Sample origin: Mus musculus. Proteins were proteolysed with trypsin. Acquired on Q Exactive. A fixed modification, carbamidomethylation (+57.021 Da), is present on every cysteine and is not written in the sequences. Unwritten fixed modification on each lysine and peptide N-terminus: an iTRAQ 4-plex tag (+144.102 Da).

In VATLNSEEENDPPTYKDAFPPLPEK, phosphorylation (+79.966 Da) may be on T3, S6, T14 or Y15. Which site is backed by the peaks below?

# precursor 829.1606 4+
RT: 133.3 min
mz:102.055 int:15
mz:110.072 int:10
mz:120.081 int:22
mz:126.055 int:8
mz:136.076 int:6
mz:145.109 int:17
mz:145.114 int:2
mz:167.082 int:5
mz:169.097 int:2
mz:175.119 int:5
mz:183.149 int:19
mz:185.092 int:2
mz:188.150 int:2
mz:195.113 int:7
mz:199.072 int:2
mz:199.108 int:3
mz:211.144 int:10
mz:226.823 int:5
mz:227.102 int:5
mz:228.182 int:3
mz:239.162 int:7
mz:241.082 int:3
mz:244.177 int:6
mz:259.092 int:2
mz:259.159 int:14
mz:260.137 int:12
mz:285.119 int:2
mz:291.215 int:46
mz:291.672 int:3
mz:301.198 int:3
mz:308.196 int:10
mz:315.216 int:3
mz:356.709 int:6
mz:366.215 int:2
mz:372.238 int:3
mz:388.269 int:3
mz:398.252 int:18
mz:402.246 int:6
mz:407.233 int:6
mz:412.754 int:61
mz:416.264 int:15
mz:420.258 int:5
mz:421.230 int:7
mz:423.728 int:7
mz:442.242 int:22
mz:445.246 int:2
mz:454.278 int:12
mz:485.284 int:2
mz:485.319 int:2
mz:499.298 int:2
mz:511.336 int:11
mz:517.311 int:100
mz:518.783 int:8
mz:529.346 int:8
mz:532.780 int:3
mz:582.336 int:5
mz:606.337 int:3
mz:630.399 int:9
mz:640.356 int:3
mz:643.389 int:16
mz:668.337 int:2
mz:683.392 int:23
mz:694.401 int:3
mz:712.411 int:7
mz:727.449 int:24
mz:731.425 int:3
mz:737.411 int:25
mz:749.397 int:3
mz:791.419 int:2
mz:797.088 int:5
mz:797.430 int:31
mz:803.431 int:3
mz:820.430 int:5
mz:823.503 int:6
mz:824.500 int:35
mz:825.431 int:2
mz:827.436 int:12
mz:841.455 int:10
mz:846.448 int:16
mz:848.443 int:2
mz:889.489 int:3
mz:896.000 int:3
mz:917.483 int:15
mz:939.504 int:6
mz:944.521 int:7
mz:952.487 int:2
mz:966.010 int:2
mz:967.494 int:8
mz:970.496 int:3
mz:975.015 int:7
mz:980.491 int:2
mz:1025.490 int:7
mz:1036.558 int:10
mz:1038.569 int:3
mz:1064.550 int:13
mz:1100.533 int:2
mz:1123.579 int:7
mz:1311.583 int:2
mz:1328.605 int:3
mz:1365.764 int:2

Ion(s) b3 at 416.264, b4 at 529.346 and b5 at 643.389: match for S6, no match for T3. When tested against y13++ at 896.000, y14++ at 944.521 and y17++ at 1123.579, the placement at S6 holds and the placement at T14 does not. When tested against y13++ at 896.000, y14++ at 944.521 and y17++ at 1123.579, the placement at S6 holds and the placement at Y15 does not. The modification resides on S6; written in full, VATLNS(ph)EEENDPPTYKDAFPPLPEK.

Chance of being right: 99%
Fragment ions:
102.055: immonium E
120.081: immonium F
136.076: immonium Y
145.109: tag ion
183.149: internal PL-CO
195.113: internal PP
199.108: internal PT
211.144: internal PL
227.102: internal PE
241.082: internal EE-H2O
244.177: b1
259.092: internal EE
259.159: y3++
291.215: y1
308.196: internal PPL
315.216: b2
388.269: a3
398.252: b3-H2O
402.246: y2-H2O
412.754: y6++
416.264: b3
420.258: y2
499.298: y3-H2O
511.336: b4-H2O
517.311: y3
529.346: b4
606.337: internal KDAF
630.399: y4
643.389: b5
712.411: b6-H3PO4
727.449: y5
731.425: internal PPTYK
749.397: y17+++
820.430: internal PTYKDA
824.500: y6
841.455: b7-H3PO4
846.448: internal PPTYKD
896.000: y13++
944.521: y14++
970.496: b8-H3PO4
1123.579: y17++
1328.605: b11-H3PO4